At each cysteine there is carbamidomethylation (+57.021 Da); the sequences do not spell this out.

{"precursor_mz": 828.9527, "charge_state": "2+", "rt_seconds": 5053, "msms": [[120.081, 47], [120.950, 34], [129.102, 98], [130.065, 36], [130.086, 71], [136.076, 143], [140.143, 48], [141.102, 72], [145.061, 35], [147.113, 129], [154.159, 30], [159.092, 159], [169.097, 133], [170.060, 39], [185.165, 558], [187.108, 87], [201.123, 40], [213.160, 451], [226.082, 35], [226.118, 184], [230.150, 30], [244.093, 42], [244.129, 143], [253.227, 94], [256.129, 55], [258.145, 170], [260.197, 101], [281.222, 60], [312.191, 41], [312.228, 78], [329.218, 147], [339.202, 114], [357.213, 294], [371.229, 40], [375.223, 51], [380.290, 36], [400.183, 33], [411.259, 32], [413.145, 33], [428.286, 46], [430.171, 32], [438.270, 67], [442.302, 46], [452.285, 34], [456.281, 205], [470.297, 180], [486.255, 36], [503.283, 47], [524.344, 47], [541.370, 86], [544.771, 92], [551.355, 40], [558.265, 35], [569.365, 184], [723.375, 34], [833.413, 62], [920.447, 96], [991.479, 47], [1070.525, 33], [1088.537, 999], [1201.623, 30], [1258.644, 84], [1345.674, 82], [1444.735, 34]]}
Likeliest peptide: VIVSGLPASGSWQDLK, probability 0.99
Formula: C75H121N19O23
Precursor error: +1.6 ppm
Share of listed intensity explained: 80%
Cleavages seen: 12 of 15
From protein: Bm9635, isoform a (Bma-rsp-3.1, A0A0K0JZZ0)
Residues: 118-133
Residues whose order the peaks leave open: V1-I2, G10-W12
Fragment annotation:
1088.537  y10
185.165  a2
213.160  b2
357.213  y3-H2O
456.281  b5
569.365  b6
226.118  int(VSG-H2O)
258.145  int(SGL)
159.092  imm W
244.129  int(VSG)
169.097  int(PA)
147.113  y1
339.202  int(GLPA)
260.197  y2
129.102  y1-H2O
920.447  y8
544.771  y10^2+
187.108  int(VS)
541.370  a6
1258.644  y12
1345.674  y13
312.228  b3
141.102  int(PA-CO)
130.086  y1-NH3
438.270  b5-H2O
833.413  y7
256.129  int(PAS)
375.223  y3
503.283  y4
991.479  y9
428.286  a5
244.093  int(QD)
551.355  b6-H2O
486.255  y4-NH3
145.061  int(SG)
1444.735  y14
400.183  int(PASGS)
1070.525  y10-H2O
430.171  int(WQD)
1201.623  y11

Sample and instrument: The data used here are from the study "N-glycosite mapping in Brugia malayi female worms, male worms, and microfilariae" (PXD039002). Species of origin: Brugia malayi. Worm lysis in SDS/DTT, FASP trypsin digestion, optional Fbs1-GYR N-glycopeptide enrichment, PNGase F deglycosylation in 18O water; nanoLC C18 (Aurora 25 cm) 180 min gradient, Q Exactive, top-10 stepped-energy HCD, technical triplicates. Experimental condition: material: microfilariae; time: microfilariae; treatment: PNGase F deglycosylation in 18O water; extract: total tryptic peptides (no enrichment). The protein sample was treated with trypsin for digestion. Fragmentation was carried out by HCD, with Q Exactive as the instrument.